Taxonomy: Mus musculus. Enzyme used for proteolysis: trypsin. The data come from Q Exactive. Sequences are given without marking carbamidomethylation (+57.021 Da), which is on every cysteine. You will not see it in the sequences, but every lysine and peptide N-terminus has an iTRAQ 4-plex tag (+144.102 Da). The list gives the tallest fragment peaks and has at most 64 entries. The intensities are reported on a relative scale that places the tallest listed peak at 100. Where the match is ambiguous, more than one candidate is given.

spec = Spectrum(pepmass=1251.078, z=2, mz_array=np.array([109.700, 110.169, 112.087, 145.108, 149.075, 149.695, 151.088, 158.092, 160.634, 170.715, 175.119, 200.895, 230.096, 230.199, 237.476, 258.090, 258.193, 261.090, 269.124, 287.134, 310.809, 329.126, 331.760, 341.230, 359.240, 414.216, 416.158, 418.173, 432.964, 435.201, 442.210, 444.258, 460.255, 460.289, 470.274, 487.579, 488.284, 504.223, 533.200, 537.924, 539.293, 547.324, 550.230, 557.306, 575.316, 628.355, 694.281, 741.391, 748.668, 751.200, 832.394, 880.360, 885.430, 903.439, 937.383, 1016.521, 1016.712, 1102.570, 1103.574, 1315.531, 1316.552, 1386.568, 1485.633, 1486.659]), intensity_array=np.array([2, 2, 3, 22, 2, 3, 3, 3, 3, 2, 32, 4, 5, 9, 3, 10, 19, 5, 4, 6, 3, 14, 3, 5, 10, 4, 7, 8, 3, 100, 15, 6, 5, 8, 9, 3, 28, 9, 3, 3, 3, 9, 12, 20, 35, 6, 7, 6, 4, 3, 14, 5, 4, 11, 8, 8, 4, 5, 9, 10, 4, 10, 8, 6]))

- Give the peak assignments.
  112.087 R-NH3 immonium, 145.108 cleaved tag, 158.092 y1-NH3, 175.119 y1, 230.096 internal-PC-CO, 230.199 a1, 258.090 internal-PC, 258.193 b1, 261.090 internal-ME, 287.134 y2-NH3, 329.126 internal-PCA, 341.230 b2-H2O, 359.240 b2, 416.158 internal-SPCA, 418.173 y3-NH3, 435.201 y3, 442.210 internal-PCAL, 460.289 a3, 470.274 b3-H2O, 488.284 b3, 533.200 y4-NH3, 547.324 a4, 550.230 y4, 557.306 b4-H2O, 575.316 b4, 694.281 y6, 832.394 b6, 880.360 y7, 885.430 b7-H2O, 903.439 b7, 937.383 y8, 1016.521 b8, 1315.531 y11, 1386.568 y12, 1485.633 y13

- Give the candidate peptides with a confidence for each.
  LTESPCALVASQYGWSGN[Deamidated]MER
Confidence: secure

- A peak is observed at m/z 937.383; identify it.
  What appears at m/z 937.383 is y8, namely the last 8 residues (GWSGNMER), charge 1+.

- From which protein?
  Endoplasmin (Hsp90b1, P08113), residues 640 to 660.